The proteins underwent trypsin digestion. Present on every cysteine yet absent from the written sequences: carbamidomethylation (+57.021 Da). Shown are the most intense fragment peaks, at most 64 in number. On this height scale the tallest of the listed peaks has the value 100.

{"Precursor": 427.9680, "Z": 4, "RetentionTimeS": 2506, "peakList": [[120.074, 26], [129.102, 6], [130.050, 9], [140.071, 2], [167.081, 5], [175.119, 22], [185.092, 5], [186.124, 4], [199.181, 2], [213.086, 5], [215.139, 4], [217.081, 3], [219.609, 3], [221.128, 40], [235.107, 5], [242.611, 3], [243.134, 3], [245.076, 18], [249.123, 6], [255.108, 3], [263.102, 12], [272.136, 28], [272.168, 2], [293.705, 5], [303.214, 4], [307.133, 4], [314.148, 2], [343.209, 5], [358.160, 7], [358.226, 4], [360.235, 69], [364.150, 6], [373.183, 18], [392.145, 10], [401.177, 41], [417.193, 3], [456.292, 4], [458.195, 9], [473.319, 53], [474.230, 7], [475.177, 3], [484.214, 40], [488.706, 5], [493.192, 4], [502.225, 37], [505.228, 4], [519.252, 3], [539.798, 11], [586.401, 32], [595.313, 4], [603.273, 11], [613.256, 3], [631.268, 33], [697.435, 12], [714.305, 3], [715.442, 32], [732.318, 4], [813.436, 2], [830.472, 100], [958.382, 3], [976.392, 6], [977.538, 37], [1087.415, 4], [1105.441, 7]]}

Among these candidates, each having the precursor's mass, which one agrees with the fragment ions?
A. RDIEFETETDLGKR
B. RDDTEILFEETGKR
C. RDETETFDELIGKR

C
Tally of matched b and y ions: 5 for A, 4 for B and 16 for C.

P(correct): 0.99
Assigned peaks:
y1: 175.119
int GK: 186.124
int EL-CO: 215.139
int DE-CO: 217.081
int TF-CO: 221.128
int FD-CO: 235.107
b4-H2O^2+: 242.611
int EL: 243.134
int DE: 245.076
int TF: 249.123
b2-NH3: 255.108
int FD: 263.102
b2: 272.136
y5^2+: 293.705
y2: 303.214
b5-H2O^2+: 307.133
y3-NH3: 343.209
int DEL: 358.160
y6^2+: 358.226
y3: 360.235
int TFD: 364.150
a3: 373.183
int FDE: 392.145
b3: 401.177
y4-NH3: 456.292
y4: 473.319
a4: 474.230
b4-H2O: 484.214
b8-H2O^2+: 488.706
int ETFD: 493.192
b4: 502.225
int FDEL: 505.228
y9^2+: 539.798
y5: 586.401
y10-H2O^2+: 595.313
a5: 603.273
b5-H2O: 613.256
b5: 631.268
y6-H2O: 697.435
b6-H2O: 714.305
y6: 715.442
b6: 732.318
y7: 830.472
b8-H2O: 976.392
y8: 977.538
b9-H2O: 1105.441